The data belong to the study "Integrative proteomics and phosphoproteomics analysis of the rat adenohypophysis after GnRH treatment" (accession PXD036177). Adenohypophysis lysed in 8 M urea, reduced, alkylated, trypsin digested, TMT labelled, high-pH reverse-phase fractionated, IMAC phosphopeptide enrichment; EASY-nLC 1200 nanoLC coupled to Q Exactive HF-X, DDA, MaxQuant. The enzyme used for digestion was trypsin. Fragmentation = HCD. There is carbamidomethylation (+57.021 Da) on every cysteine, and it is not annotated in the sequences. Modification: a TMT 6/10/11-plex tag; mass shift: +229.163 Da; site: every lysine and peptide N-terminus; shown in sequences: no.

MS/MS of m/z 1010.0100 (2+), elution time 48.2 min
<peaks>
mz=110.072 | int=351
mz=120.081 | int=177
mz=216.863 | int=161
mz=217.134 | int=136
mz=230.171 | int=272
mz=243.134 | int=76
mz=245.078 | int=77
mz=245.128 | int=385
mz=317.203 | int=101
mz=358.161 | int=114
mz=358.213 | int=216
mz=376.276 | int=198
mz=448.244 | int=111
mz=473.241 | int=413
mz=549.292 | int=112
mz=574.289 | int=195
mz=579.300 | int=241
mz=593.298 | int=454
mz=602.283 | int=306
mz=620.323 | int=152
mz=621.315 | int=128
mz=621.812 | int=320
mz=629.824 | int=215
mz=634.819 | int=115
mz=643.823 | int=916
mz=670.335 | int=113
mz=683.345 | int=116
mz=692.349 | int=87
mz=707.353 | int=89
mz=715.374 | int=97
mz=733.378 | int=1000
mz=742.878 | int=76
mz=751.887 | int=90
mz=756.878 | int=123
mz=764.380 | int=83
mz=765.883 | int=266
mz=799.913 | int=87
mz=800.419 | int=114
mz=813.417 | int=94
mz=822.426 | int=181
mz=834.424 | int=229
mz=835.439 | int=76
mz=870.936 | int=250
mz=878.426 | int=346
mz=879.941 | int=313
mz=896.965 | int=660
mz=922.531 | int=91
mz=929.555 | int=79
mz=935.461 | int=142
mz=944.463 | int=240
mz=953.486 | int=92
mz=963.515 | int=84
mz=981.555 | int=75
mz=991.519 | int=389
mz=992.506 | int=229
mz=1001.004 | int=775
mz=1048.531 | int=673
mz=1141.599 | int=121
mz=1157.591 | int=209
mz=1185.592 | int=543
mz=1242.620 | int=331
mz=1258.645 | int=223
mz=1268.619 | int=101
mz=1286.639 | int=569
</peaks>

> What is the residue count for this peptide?
17 residues long.

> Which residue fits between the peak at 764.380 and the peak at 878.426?
Taking the difference yields 114.046, in agreement with asparagine (N), residue mass 114.043.

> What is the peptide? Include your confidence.
- SMTASGNLGHTPFLDEL (very high)

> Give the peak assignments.
110.072 imm(H) | 120.081 imm(F) | 217.134 int. PF-CO | 230.171 tag ion | 243.134 y(2)-H2O | 245.078 int. DE | 245.128 int. PF | 317.203 b(1) | 358.161 y(3)-H2O | 358.213 int. PFL | 448.244 b(2) | 473.241 int. PFLD | 549.292 b(3) | 593.298 b(10)++ | 602.283 int. PFLDE | 620.323 b(4) | 634.819 b(11)-H2O++ | 643.823 b(11)++ | 683.345 b(12)-H2O++ | 692.349 b(12)++ | 715.374 y(6)-H2O | 733.378 y(6) | 756.878 b(13)-H2O++ | 764.380 b(6) | 765.883 b(13)++ | 813.417 b(14)-H2O++ | 822.426 b(14)++ | 834.424 y(7) | 870.936 b(15)-H2O++ | 878.426 b(7) | 879.941 b(15)++ | 935.461 b(16)-H2O++ | 944.463 b(16)++ | 963.515 a(8) | 991.519 b(8) | 1001.004 precursor-H2O++ | 1048.531 b(9) | 1141.599 y(10) | 1157.591 a(10) | 1185.592 b(10) | 1258.645 a(11) | 1268.619 b(11)-H2O | 1286.639 b(11)

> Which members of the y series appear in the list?
y6, y7 and y10.

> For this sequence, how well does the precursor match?
Calculated m/z 1010.0064 implies an error of +3.6 ppm.

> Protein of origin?
Cytochrome b-c1 complex subunit 2, mitochondrial (Uqcrc2, P32551), residues 436 to 452.